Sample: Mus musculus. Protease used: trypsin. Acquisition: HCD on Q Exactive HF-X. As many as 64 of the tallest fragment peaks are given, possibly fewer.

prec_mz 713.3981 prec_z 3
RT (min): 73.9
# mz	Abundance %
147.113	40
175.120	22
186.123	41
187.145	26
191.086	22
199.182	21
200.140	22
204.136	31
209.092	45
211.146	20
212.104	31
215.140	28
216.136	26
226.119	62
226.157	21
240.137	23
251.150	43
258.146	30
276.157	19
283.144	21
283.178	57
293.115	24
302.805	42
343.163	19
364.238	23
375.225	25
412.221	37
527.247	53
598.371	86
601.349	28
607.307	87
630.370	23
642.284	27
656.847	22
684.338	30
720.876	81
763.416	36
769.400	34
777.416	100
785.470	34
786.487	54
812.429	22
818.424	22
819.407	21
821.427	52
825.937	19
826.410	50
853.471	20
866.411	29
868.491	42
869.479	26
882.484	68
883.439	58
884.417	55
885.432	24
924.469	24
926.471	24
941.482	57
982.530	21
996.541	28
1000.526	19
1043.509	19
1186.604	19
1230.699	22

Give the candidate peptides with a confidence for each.
RSRFQFLYDVQLPIVEK
Match confidence: confident, 99%

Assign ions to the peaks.
- y1, 147.113
- y2, 276.157
- y3, 375.225
- b9(2+), 607.307
- b10(2+), 656.847
- b11(2+), 720.876
- b12(2+), 777.416
- b13(2+), 825.937
- b14(2+), 882.484
- b16(2+), 996.541
- y2-18, 258.146
- y16-18(2+), 982.530
- internal-DVQ, 343.163